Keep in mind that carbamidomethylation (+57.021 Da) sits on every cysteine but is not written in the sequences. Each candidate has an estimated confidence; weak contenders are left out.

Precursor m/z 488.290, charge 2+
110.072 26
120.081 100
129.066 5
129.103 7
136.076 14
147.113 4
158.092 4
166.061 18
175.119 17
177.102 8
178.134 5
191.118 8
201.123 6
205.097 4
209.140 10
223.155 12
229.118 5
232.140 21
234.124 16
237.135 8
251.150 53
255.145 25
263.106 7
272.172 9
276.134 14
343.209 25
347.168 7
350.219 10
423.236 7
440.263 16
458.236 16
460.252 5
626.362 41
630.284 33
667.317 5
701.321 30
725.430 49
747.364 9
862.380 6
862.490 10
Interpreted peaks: Imm-H at 110.072 | y1-NH3 at 158.092 | y1 at 175.119 | HV-CO internal at 209.140 | a2 at 223.155 | HV internal at 237.135 | b2 at 251.150 | y2-NH3 at 255.145 | y2 at 272.172 | y3 at 343.209 | b3 at 350.219 | y4-NH3 at 423.236 | y4 at 440.263 | y6 at 626.362 | y7 at 725.430 | y8 at 862.490
First choice: LHVSVPAPR
Probability: 0.99
Formula: C44H74N14O11
Bond coverage: 7 of 8
Neutral mass: 974.565 Da
Order taken from the database: S4-V5

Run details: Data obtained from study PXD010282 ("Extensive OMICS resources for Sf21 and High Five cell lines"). Species in the dataset: Spodoptera frugiperda and Trichoplusia ni. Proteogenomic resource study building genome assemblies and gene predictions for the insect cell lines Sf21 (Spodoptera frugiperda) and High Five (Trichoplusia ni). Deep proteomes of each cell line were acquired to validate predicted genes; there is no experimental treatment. Conditions of this sample: strain: Sf21; material: cells; extract: tryptic peptides, high pH reversed-phase prefractionated; method: MaxQuant Andromeda peak list, HCD FTMS. The proteins were cleaved with trypsin. Multiply charged fragments may be listed at their singly charged m/z, since the data were charge-deconvoluted.